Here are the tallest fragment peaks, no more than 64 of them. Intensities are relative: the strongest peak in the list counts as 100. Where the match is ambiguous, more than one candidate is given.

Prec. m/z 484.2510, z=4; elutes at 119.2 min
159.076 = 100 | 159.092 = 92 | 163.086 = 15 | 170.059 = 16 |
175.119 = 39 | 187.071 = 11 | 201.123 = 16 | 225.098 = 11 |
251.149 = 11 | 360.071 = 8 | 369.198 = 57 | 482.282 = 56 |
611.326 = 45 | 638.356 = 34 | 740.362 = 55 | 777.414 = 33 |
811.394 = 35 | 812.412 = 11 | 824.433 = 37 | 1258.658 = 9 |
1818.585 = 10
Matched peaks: y1 +R (175.119) | y3 +GH (369.198) | y4 +L (482.282) | y5 +E (611.326) | y6 +E (740.362) | y7 +A (811.394) | b2 +DA (187.071) | a2 (159.076) | imm W (159.092)
Possible sequences: {"DAWGRLPVDLAEELGHR": 0.90}
Matched intensity: 70% | Bond coverage: 7 of 16 | Protein match: Cyclin-dependent kinase inhibitor 2A (CDKN2A, P42771) | Observed mass: 1932.975 Da

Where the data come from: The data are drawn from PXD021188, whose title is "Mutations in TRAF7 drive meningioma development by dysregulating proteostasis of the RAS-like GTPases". This sample is of Homo sapiens origin. Experimental condition: material: primary meningeal cells; extract: tryptic digest, total proteome. Proteins were digested with trypsin. MS instrument: Q Exactive HF.